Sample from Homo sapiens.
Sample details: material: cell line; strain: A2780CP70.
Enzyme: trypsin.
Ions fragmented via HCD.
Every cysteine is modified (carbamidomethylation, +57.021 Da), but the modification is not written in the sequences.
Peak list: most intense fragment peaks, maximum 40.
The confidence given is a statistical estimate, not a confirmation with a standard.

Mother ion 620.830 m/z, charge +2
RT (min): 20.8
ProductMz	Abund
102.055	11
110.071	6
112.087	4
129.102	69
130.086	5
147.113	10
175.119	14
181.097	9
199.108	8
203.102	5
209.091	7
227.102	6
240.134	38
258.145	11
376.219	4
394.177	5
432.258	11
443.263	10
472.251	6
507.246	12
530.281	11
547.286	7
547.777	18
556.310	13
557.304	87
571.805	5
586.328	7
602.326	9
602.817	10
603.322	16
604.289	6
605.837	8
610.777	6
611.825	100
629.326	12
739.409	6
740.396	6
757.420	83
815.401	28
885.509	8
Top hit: EPEKPIDREK (99%)
PTMs: none
Calculated monoisotopic mass: 1239.6459 Da
Bond coverage: 7 of 9
Protein match: Histone deacetylase complex subunit SAP18 (SAP18, O00422)
Organism: Homo sapiens
Observed mass: 1239.645 Da
Residues the ladder does not order: P5-I6, R8-E9
Peak labels: 102.055: a1+, 112.087: Imm-R-NH3, 129.102: y1-H2O+, 130.086: y1-NH3+, 147.113: y1+, 199.108: a2+, 209.091: b2-H2O+, 227.102: b2+, 258.145: y2-H2O+, 432.258: y3+, 443.263: y7++, 547.286: y4+, 547.777: b9++, 556.310: y9++, 611.825: prec-H2O++, 739.409: y6-H2O+, 740.396: y6-NH3+, 757.420: y6+, 885.509: y7+